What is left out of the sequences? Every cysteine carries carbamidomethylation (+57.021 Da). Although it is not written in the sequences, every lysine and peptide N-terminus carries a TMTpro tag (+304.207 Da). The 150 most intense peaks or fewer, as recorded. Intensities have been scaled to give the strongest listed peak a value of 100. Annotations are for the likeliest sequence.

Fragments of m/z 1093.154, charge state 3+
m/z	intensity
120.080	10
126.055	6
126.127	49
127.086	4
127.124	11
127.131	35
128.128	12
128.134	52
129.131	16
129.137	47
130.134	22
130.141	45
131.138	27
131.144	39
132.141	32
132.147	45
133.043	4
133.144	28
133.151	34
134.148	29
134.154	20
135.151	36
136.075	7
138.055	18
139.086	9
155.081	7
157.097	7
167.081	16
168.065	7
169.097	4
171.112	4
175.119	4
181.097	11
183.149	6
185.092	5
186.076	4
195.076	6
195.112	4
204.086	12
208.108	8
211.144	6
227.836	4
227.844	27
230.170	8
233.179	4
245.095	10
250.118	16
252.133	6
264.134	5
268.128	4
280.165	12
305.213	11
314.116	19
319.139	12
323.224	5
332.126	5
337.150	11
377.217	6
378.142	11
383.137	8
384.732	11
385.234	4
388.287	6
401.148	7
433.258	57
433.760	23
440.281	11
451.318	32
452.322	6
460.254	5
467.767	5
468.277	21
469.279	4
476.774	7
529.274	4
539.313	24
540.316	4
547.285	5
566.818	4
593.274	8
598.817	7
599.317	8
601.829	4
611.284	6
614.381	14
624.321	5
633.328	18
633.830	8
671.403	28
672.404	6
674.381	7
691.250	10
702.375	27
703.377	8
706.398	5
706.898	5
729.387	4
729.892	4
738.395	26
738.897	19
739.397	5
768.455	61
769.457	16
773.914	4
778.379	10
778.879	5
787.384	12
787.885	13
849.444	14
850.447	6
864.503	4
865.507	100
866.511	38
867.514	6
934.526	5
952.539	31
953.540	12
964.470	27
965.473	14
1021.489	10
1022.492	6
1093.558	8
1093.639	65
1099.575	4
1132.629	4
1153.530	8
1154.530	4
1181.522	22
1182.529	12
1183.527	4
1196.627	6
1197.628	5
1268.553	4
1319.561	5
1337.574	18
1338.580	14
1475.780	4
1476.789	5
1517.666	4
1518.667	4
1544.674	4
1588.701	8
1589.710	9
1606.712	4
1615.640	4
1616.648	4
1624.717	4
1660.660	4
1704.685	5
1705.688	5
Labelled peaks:
ion	m/z
imm(F)	120.08
reporter	126.13
internal PG-CO	127.09
reporter	127.12
reporter	127.13
reporter	128.13
reporter	128.13
reporter	129.13
reporter	129.14
reporter	130.13
reporter	130.14
reporter	131.14
reporter	131.14
reporter	132.14
reporter	132.15
imm(C(cam))	133.04
reporter	133.14
reporter	133.15
reporter	134.15
reporter	134.15
reporter	135.15
imm(Y)	136.08
internal PG	155.08
internal SP-CO	157.10
internal SP-H2O	167.08
internal AP	169.10
internal PL-CO	183.15
internal SP	185.09
internal PP	195.11
internal PL	211.14
internal PM[+15.9949]	245.10
internal PPG	252.13
whole tag	305.21
internal PM[+15.9949]S-H2O	314.12
internal PM[+15.9949]S	332.13
internal PLS[+79.9663]	378.14
y4++	384.73
y4++ isotope	385.23
y5++	433.26
y5++ isotope	433.76
a1	440.28
y1	451.32
y1 isotope	452.32
y6-H2O++	467.77
b1	468.28
b1 isotope	469.28
y6++	476.77
b2	539.31
b2 isotope	540.32
y8-CH4SO++	566.82
y8++	598.82
y8++ isotope	599.32
y2	614.38
y9-H3PO4++	633.33
y9-H3PO4++ isotope	633.83
y3	671.40
y3 isotope	672.40
a3	674.38
b3	702.38
b3 isotope	703.38
y11-H3PO4++	738.40
y11-H3PO4++ isotope	738.90
y11-H3PO4++ 2nd isotope	739.40
y4	768.46
y4 isotope	769.46
y12-H3PO4++	773.91
y11-H2O++	778.38
y11-H2O++ isotope	778.88
y11++	787.38
y11++ isotope	787.89
b4	849.44
b4 isotope	850.45
y5	865.51
y5 isotope	866.51
y5 2nd isotope	867.51
y6-H2O	934.53
y6	952.54
y6 isotope	953.54
b5	964.47
b5 isotope	965.47
b6	1021.49
b6 isotope	1022.49
y7	1099.58
y8-CH4SO	1132.63
a7	1153.53
a7 isotope	1154.53
b7	1181.52
b7 isotope	1182.53
b7 2nd isotope	1183.53
y8	1196.63
y8 isotope	1197.63
b9-H3PO4	1337.57
b9-H3PO4 isotope	1338.58
y11-H3PO4	1475.78
y11-H3PO4 isotope	1476.79
b12-H3PO4	1606.71
b11-H2O	1615.64
b11-H2O isotope	1616.65
b12	1704.69
b12 isotope	1705.69
Sequence: YAYFN[+0.9840]GCS[+79.9663]SPTAPLS[+79.9663]PM[+15.9949]SPPGYK
Posterior probability: 90%
Chemical formula: C129[13C]14H213N27[15N]4O48P2S2 | Explained intensity: 80% | Bonds covered: 16 of 22 | Source protein: Gap junction alpha-1 protein (GJA1, P17302) | Position in protein: 265-287 | Precursor neutral mass: 3276.440 Da | Order not shown by the fragments: S8-A12, P13-S15

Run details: Species: Homo sapiens. Experimental condition: method: TMTpro 18-plex, Orbitrap HCD MS2. The protease used was trypsin. Fragmentation was carried out by HCD.